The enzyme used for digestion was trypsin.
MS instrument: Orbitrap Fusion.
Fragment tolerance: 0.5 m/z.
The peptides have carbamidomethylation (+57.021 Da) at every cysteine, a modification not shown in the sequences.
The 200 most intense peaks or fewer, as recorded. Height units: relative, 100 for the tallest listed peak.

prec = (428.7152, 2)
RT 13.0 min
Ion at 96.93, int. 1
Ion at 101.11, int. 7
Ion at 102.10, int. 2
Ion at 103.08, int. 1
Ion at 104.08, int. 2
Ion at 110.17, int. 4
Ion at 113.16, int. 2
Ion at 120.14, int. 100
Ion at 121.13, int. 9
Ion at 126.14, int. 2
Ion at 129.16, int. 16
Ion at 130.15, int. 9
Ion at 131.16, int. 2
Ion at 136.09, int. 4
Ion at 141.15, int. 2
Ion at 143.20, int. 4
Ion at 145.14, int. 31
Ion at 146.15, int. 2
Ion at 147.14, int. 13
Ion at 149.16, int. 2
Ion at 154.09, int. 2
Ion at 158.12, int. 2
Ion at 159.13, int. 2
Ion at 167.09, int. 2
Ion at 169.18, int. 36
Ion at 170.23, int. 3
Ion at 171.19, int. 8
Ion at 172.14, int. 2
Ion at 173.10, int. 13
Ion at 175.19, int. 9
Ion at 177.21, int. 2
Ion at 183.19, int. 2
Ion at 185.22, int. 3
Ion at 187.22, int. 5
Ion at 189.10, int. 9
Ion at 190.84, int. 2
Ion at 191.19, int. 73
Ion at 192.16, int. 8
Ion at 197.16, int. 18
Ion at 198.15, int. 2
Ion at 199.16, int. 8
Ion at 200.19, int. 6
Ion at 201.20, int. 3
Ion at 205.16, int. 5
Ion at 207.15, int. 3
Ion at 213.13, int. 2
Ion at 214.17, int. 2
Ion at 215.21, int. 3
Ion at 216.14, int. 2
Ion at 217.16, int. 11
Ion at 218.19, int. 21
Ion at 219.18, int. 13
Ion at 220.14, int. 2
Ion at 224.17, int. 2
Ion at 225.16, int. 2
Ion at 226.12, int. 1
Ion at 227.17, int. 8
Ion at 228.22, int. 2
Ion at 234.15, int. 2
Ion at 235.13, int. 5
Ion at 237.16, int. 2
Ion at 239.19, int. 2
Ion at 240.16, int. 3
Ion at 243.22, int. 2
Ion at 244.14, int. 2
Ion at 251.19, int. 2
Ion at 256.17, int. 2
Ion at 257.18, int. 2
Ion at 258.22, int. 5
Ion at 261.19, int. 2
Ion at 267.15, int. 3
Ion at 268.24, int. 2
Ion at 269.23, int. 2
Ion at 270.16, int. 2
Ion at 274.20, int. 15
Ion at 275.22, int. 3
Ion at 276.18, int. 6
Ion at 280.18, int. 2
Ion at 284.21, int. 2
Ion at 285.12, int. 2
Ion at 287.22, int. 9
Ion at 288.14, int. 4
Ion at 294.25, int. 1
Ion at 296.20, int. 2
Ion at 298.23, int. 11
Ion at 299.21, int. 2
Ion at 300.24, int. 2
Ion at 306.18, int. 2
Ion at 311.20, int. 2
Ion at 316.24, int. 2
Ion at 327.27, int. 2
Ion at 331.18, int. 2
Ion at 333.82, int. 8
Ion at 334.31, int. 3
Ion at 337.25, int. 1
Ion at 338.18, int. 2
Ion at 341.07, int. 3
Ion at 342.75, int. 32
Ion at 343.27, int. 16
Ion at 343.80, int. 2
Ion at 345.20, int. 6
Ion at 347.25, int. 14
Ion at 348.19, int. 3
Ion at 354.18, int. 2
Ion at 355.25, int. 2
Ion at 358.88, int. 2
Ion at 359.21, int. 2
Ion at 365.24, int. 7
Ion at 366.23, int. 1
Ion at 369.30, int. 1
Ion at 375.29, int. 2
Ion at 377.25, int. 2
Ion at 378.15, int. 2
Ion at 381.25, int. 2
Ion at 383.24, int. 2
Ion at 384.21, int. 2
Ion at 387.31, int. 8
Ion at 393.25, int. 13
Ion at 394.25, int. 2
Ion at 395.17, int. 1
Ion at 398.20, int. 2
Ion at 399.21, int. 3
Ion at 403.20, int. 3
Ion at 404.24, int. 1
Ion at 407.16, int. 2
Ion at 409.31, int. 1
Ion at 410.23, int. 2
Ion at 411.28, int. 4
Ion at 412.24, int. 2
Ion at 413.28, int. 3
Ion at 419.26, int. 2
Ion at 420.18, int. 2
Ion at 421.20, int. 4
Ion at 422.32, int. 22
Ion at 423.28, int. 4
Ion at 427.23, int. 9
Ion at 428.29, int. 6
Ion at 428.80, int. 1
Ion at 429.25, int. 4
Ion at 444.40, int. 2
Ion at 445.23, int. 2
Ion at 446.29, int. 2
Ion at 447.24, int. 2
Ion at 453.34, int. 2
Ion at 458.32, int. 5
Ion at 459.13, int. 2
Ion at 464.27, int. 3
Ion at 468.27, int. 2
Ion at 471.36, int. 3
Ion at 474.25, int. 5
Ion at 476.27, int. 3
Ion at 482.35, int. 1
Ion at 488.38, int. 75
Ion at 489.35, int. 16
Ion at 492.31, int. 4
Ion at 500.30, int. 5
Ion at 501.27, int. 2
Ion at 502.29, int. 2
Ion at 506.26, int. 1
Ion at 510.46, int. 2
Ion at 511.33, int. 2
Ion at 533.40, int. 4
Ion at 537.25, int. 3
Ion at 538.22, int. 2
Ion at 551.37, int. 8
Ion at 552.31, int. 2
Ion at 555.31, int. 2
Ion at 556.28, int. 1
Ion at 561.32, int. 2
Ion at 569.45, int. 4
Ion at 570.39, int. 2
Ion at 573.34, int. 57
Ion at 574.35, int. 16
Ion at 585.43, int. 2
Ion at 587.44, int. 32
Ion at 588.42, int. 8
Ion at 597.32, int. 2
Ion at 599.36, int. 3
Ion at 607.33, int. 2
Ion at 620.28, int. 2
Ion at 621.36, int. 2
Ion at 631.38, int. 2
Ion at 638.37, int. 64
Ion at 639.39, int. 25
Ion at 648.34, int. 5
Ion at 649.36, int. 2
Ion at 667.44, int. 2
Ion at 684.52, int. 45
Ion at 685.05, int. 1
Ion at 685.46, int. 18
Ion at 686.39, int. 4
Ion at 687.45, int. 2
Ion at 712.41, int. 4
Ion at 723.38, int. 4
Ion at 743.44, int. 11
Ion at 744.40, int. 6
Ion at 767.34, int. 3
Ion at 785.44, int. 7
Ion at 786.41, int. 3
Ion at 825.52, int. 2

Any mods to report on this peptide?
No.

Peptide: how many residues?
The peptide has 8 residues.

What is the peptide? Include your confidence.
* AFSEGFAK, probability 99%

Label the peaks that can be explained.
immonium F at 120.14, y1-H2O at 129.16, y1 at 147.14, a2 at 191.19, y2 at 218.19, b2 at 219.18, y3-H2O at 347.25, y3 at 365.24, y3 13C at 366.23, y7(2+) at 393.25, y4 at 422.32, y4 13C at 423.28, b5-H2O at 474.25, b5 at 492.31, y5 at 551.37, y5 13C at 552.31, y6 at 638.37, y7 at 785.44, y7 13C at 786.41

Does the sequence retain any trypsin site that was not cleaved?
Zero missed sites.